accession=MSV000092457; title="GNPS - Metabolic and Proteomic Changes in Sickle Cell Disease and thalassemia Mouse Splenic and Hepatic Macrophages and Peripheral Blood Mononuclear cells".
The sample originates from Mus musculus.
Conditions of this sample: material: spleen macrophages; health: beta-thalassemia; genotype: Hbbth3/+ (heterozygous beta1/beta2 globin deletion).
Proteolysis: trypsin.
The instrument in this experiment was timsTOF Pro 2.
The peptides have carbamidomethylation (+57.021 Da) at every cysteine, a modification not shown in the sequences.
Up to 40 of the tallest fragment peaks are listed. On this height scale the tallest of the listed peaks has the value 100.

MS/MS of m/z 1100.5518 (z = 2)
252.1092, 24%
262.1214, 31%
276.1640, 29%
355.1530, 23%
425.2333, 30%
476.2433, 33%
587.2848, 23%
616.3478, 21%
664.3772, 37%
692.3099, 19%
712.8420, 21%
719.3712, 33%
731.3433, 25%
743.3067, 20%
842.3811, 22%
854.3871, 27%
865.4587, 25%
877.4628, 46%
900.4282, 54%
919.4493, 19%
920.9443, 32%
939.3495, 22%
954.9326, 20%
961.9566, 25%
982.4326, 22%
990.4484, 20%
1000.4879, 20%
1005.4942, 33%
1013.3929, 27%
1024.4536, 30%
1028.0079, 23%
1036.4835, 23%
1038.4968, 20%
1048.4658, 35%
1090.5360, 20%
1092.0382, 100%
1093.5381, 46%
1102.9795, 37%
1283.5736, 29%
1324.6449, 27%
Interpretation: TQVFKDFSELEPDKFQNK
Certainty: 90%
Modifications: none
Formula: C100H150N24O32
Monoisotopic mass: 2199.0848 Da
Error: +1.9 ppm
Bonds covered: 5 of 17
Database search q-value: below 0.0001
Organism: Mus musculus
Measured neutral mass: 2199.089 Da
Peaks accounted for:
252.1092, 24% ?
262.1214, 31% ?
276.1640, 29% ?
355.1530, 23% ?
425.2333, 30% ?
476.2433, 33% b4
587.2848, 23% ?
616.3478, 21% ?
664.3772, 37% y5
692.3099, 19% ?
712.8420, 21% ?
719.3712, 33% b6
731.3433, 25% ?
743.3067, 20% ?
842.3811, 22% ?
854.3871, 27% ?
865.4587, 25% ?
877.4628, 46% ?
900.4282, 54% ?
919.4493, 19% ?
920.9443, 32% ?
939.3495, 22% ?
954.9326, 20% ?
961.9566, 25% b16-NH3^2
982.4326, 22% ?
990.4484, 20% ?
1000.4879, 20% ?
1005.4942, 33% y8
1013.3929, 27% ?
1024.4536, 30% ?
1028.0079, 23% ?
1036.4835, 23% ?
1038.4968, 20% ?
1048.4658, 35% ?
1090.5360, 20% ?
1092.0382, 100% precursor-NH3^2
1093.5381, 46% ?
1102.9795, 37% ?
1283.5736, 29% ?
1324.6449, 27% b11